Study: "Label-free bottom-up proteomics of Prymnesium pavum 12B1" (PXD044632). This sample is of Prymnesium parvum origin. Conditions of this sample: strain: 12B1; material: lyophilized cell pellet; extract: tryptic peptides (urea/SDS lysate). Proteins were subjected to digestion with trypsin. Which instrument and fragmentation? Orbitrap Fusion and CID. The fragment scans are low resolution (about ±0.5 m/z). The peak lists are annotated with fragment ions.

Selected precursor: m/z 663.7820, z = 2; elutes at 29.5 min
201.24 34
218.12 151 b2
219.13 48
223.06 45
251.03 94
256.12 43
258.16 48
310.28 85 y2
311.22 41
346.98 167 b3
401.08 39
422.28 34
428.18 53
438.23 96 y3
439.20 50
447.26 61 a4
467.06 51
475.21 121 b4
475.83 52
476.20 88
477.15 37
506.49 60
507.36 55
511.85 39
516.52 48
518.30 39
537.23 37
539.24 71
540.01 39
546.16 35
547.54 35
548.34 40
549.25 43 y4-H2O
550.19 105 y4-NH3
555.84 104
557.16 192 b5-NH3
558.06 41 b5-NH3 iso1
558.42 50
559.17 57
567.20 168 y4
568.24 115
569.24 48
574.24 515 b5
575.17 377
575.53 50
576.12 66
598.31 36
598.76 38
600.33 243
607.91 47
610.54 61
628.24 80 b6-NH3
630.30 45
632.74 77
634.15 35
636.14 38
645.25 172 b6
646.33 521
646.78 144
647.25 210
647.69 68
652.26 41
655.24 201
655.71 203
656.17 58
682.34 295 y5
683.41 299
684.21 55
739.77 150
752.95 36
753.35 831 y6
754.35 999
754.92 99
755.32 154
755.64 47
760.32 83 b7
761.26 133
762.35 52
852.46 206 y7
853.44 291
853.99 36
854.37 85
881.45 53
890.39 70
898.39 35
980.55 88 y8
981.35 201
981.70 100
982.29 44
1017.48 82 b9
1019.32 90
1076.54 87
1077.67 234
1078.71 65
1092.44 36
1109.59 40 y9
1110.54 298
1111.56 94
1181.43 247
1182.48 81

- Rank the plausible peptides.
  {"GC(cam)EQVADEQYK": "99%"}